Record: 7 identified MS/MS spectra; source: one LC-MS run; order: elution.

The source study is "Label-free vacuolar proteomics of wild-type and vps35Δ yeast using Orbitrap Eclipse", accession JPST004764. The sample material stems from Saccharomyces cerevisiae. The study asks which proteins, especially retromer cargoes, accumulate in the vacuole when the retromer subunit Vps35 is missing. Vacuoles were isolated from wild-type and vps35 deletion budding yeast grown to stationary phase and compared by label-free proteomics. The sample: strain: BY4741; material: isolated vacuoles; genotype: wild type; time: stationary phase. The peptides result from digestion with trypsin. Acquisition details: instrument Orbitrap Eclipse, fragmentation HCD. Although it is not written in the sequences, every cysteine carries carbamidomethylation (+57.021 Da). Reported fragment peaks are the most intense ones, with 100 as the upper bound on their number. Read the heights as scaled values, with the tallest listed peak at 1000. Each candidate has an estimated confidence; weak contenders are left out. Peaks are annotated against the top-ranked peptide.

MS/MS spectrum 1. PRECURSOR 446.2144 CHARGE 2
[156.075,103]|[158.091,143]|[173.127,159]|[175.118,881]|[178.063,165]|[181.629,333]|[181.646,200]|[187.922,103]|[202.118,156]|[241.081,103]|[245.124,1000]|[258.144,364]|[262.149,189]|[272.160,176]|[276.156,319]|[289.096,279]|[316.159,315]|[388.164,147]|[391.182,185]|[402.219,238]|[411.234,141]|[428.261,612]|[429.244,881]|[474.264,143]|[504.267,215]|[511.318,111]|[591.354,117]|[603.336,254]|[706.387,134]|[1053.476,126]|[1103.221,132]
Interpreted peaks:
y2-18: 258.144
y2: 276.156
b2: 289.096
y5: 603.336
y4: 504.267
y3: 391.182
b3: 388.164
Putative peptide: CQVIDEK (very likely, 95%)
Error: -2.8 ppm | Intensity explained: 21% | Organism: Saccharomyces cerevisiae

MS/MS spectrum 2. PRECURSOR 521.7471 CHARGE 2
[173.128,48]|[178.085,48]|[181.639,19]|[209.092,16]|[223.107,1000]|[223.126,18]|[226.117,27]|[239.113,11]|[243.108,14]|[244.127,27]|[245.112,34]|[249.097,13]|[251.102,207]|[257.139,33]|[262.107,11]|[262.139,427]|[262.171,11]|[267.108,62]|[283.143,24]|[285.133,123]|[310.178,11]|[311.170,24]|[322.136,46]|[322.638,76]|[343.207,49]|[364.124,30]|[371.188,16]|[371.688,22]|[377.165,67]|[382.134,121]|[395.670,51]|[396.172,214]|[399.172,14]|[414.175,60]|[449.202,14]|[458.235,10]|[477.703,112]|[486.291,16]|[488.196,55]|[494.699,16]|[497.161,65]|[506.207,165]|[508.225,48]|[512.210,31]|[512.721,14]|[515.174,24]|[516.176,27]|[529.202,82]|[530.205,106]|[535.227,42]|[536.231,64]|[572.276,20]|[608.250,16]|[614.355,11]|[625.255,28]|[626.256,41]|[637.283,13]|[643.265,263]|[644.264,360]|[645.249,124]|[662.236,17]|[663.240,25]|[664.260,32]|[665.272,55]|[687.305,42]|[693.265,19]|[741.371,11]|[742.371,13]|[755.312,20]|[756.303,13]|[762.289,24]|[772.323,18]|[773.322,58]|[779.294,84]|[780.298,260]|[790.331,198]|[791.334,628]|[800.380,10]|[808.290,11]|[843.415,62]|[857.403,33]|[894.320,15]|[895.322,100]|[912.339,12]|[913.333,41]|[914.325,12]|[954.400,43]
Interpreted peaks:
y3: 343.207
y6: 687.305
y8: 857.403
y5: 572.276
b3: 243.108
y7: 800.380
y4: 458.235
Putative peptide: ANGLDNDPAR (very likely, 90%)
Error: -4.1 ppm | Intensity explained: 3% | Organism: Saccharomyces cerevisiae
Another precursor seems to contribute: SYFHEDDK [z=2] - b2 251.102, y2 262.139, y3 377.165, y4 506.207, b4 535.227, y5 643.265, b6 779.294, y6 790.331, b7 894.320

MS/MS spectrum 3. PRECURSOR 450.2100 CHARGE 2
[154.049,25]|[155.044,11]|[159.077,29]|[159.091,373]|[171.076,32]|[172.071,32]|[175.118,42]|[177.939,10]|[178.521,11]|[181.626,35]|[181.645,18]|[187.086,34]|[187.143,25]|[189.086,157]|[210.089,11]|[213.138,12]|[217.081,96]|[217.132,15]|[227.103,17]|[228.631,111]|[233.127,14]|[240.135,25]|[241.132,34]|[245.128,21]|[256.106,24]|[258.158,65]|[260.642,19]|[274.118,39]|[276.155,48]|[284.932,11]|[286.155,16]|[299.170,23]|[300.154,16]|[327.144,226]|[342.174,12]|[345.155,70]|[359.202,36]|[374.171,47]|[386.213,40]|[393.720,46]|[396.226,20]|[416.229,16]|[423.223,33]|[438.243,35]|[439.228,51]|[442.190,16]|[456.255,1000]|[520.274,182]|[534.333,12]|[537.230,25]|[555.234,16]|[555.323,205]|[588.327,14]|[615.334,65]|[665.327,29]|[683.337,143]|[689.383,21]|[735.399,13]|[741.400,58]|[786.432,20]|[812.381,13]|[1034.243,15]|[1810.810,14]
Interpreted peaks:
y4: 520.274
a2: 189.086
y5: 683.337
b2: 217.081
y2: 276.155
y3: 423.223
y5-18: 665.327
y4^2: 260.642
y6: 812.381
y5^2: 342.174
Putative peptide: SEYPFEK (near certain, 98%)
Error: -2.0 ppm | Intensity explained: 19% | Organism: Saccharomyces cerevisiae

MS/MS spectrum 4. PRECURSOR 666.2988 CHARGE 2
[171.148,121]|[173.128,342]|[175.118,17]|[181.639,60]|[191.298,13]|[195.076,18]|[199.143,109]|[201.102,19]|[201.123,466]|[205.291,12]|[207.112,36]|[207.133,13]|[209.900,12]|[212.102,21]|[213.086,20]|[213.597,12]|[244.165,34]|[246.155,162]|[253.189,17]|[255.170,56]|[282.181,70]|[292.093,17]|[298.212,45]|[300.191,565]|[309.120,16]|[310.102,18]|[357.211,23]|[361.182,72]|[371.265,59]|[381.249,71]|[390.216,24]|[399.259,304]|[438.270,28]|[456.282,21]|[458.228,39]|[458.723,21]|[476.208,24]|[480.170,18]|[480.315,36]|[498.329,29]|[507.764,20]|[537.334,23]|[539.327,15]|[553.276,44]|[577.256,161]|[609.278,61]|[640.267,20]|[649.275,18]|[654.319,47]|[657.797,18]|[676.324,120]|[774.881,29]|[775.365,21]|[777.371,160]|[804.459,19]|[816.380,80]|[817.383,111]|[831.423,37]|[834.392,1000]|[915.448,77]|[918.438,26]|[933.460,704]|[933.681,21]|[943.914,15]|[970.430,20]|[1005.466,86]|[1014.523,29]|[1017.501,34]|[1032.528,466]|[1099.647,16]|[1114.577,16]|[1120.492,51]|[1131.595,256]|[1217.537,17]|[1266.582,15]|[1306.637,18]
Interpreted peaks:
y6: 817.383
y8: 1005.466
y10^2: 609.278
y9: 1120.492
y5: 654.319
y4: 553.276
y7: 918.438
y3: 390.216
b2: 212.102
b2-17: 195.076
b3-17: 310.102
prec-17^2: 657.797
y10: 1217.537
b3-18: 309.120
Putative peptide: NPDSTYTYGWK (very likely, 90%)
Error: +0.0 ppm | Intensity explained: 8% | Organism: Saccharomyces cerevisiae

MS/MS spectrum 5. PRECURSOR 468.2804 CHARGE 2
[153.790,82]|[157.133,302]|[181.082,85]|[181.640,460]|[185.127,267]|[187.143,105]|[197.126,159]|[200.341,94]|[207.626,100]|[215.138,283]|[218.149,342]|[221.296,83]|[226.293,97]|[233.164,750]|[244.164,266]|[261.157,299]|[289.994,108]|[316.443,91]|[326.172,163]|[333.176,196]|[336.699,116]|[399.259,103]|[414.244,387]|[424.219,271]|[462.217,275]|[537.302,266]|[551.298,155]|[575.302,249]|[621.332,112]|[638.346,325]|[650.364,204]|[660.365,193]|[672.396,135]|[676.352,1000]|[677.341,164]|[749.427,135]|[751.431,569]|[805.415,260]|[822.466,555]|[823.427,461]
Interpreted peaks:
y6: 751.431
y7: 822.466
y5: 638.346
a2: 157.133
y2: 261.157
y3: 424.219
b2: 185.127
y4: 537.302
y5-17: 621.332
b4: 399.259
Putative peptide: IALTLYNK (near certain, 99%)
Error: -2.7 ppm | Intensity explained: 30% | Organism: Saccharomyces cerevisiae
Another precursor seems to contribute: LFTLEDAK [z=2] - y2 218.149, y3 333.176, y4 462.217, y5 575.302, y6 676.352

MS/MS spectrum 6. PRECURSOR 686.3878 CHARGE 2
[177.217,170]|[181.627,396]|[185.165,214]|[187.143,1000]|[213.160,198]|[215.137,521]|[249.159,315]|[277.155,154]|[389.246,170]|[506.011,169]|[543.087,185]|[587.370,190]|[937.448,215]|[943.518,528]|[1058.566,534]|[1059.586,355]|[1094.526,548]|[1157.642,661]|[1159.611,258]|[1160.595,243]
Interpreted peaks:
a2: 187.143
y10: 1157.642
y9: 1058.566
b2: 215.137
LV-28 internal: 185.165
LV internal: 213.160
y5: 587.370
y3: 389.246
Putative peptide: TLVDQEVVVELK (very likely, 90%)
Error: -3.4 ppm | Intensity explained: 50% | Organism: Saccharomyces cerevisiae

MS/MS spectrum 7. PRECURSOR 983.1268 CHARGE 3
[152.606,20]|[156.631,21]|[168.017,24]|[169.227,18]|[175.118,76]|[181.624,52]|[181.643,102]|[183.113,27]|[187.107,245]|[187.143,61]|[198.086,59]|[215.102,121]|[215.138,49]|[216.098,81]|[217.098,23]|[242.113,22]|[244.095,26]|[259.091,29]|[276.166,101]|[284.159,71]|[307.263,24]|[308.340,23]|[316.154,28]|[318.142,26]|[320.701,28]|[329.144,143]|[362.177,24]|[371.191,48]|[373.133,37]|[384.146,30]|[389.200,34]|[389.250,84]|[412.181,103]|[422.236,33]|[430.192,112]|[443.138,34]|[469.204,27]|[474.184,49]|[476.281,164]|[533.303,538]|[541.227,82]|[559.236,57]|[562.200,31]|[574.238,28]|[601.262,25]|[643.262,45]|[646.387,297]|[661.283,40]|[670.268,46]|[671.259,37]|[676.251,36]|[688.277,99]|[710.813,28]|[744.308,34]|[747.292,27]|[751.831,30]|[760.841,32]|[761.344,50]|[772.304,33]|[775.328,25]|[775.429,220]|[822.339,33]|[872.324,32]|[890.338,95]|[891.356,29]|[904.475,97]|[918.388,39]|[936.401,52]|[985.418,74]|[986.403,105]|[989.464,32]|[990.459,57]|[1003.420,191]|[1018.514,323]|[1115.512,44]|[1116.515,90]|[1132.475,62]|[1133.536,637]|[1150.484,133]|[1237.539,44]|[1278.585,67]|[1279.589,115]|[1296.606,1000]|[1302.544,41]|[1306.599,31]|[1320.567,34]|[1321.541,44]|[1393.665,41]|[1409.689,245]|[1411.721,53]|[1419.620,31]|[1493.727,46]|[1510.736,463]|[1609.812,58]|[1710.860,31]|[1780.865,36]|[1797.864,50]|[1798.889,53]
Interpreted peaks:
y11: 1296.606
y10: 1133.536
y5: 533.303
y13: 1510.736
y9: 1018.514
y6: 646.387
y12: 1409.689
a2: 187.107
y7: 775.429
b9: 1003.420
y4: 476.281
b3: 329.144
b10: 1150.484
b2: 215.102
y11-17: 1279.589
b4: 430.192
b9-17: 986.403
b4-18: 412.181
y2: 276.166
b6: 688.277
y8: 904.475
b8: 890.338
y10-17: 1116.515
y3: 389.250
b5-18: 541.227
NT internal: 216.098
y1: 175.118
b9-18: 985.418
y11-18: 1278.585
b10-18: 1132.475
TL-28 internal: 187.143
NT-18 internal: 198.086
y14: 1609.812
b5: 559.236
y16: 1797.864
TL internal: 215.138
NTEE internal: 474.184
b6-18: 670.268
b12-17: 1321.541
NEE internal: 373.133
y16-17: 1780.865
STVT internal: 389.200
b12-18: 1320.567
b8-18: 872.324
y15: 1710.860
b13-18: 1419.620
EE internal: 259.091
Putative peptide: DVNTEESDLFSTVTLYDNEEIGSLTR (near certain, 99%)
Error: -1.1 ppm | Intensity explained: 79% | Organism: Saccharomyces cerevisiae